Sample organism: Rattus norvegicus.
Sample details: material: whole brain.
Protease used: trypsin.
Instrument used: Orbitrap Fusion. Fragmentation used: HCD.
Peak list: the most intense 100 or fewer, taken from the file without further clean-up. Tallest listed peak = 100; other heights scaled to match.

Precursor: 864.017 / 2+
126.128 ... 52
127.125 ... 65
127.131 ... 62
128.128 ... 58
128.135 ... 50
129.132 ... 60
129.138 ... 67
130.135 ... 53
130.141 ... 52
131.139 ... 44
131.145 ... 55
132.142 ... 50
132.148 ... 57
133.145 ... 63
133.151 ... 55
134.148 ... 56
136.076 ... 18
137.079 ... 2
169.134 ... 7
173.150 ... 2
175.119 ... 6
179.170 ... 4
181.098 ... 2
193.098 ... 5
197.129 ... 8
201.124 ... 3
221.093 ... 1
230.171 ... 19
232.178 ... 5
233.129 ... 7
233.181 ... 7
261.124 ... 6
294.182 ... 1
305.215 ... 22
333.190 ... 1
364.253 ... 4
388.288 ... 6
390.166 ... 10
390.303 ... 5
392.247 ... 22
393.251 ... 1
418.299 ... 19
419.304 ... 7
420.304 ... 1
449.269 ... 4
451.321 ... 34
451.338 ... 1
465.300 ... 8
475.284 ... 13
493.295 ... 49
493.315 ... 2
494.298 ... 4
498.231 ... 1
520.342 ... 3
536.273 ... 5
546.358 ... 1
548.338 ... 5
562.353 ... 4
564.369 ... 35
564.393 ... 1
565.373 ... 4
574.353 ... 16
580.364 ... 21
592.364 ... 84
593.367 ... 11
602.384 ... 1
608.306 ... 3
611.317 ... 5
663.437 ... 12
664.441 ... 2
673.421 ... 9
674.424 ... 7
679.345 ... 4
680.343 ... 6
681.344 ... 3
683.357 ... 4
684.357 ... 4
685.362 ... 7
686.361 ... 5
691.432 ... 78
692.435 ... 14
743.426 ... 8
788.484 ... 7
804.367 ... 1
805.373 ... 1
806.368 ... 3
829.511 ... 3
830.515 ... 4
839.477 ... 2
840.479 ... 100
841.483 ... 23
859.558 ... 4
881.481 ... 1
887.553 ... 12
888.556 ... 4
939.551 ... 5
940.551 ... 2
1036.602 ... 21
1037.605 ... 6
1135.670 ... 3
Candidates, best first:
  (+304.21)-STVVPVPYEK(+304.21) (99%)
Molecular formula: C68[13C]14H133N13[15N]4O22
From protein: General transcription factor II-I (Gtf2i, Q5U2Y1)
Peak annotations: 451.321 y1 +K(+304.21), 580.364 y2 +E, 743.426 y3 +Y, 840.479 y4 +P, 939.551 y5 +V, 1036.602 y6 +P, 1135.670 y7 +V, 392.247 b1 +(+304.21)-S, 493.295 b2 +T, 592.364 b3 +V, 691.432 b4 +V, 788.484 b5 +P, 887.553 b6 +V, 562.353 y2-H2O, 475.284 b2-H2O, 574.353 b3-H2O, 673.421 b4-H2O, 364.253 a1, 465.300 a2, 564.369 a3, 663.437 a4, 859.558 a6, 169.134 internal VP-CO, 197.129 internal VP, 201.124 internal TV, 233.129 internal PY-CO, 261.124 internal PY, 294.182 internal PVP, 390.166 internal PYE, 393.251 internal VPVP, 136.076 imm(Y), 305.215 intact tag, 126.128 reporter, 127.125 reporter, 127.131 reporter, 128.128 reporter, 128.135 reporter, 129.132 reporter, 129.138 reporter, 130.135 reporter, 130.141 reporter, 131.139 reporter, 131.145 reporter, 132.142 reporter, 132.148 reporter, 133.145 reporter, 133.151 reporter, 134.148 reporter, 137.079 imm(Y) isotope, 494.298 b2 isotope, 565.373 a3 isotope, 593.367 b3 isotope, 664.441 a4 isotope, 674.424 b4-H2O isotope, 692.435 b4 isotope, 841.483 y4 isotope, 888.556 b6 isotope, 940.551 y5 isotope, 1037.605 y6 isotope